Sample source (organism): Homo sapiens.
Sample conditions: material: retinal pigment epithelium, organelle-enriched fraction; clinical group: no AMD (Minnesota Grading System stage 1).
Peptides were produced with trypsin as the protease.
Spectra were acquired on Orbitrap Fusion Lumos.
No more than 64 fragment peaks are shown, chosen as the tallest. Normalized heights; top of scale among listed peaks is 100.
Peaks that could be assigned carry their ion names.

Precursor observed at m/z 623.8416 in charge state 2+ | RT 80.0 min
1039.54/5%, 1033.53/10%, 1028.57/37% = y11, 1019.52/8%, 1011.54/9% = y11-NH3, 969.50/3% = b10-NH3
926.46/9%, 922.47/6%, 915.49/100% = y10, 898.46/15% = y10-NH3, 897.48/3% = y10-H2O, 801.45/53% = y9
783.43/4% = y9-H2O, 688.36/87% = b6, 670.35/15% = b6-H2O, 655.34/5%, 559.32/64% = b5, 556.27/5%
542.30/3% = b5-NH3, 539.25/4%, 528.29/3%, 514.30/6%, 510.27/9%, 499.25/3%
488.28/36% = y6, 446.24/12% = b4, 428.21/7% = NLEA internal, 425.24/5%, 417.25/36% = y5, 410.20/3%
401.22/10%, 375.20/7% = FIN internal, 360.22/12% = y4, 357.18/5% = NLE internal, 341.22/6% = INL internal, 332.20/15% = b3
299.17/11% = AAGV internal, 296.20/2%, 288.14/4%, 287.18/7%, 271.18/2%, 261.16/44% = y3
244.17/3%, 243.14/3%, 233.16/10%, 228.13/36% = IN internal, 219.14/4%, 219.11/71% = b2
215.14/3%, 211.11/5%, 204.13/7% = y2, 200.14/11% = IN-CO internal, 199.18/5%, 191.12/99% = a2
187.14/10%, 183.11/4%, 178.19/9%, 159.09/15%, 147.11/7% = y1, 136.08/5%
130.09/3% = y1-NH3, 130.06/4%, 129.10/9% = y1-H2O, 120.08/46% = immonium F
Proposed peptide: AFINLEAAGVGGK, 0.99
Monoisotopic mass: 1245.6717 Da | Precursor mass error: -2.5 ppm | Cleavages seen: 11 of 12 | Precursor neutral mass: 1245.669 Da